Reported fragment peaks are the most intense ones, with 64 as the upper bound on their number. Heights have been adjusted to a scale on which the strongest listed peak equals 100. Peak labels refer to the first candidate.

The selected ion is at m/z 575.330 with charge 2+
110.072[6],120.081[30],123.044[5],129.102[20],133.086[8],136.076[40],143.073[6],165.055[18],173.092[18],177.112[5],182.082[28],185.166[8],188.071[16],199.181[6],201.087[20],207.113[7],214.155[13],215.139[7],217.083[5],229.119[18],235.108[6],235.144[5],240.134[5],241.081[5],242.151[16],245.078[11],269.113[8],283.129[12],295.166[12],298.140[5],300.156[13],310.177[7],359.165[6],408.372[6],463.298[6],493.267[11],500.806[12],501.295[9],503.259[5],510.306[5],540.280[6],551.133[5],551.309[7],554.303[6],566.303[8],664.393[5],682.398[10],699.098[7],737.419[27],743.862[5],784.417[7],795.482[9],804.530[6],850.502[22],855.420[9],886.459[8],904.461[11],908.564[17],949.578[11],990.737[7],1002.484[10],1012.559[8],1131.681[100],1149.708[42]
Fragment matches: y1 +Y at 182.08, y2 +K at 310.18, y6 at 737.42, y7 +I at 850.50, y8 +V at 949.58, b2 +AE at 201.09, b3 +V at 300.16, a2 at 173.09, Y immonium at 136.08
Assignment: AEVISVLQKY
Estimated probability: 0.99
PTMs: none
Elemental formula: C53H88N12O16
Explained intensity: 23%
Backbone bonds with an ion: 5 of 9
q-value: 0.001
Protein: RecQ-like DNA helicase BLM (BLM, P54132)
Species: Homo sapiens
Measured neutral mass: 1148.645 Da

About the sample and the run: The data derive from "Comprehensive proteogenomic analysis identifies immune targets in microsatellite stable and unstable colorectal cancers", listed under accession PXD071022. Source organism: Homo sapiens. Sample details: material: primary tumor tissue (colon); clinical group: colorectal signet ring cell carcinoma; extract: HLA class I peptides (W6/32 immunoprecipitation). The analysis was done without digesting the sample with a protease. Recorded on Orbitrap Ascend.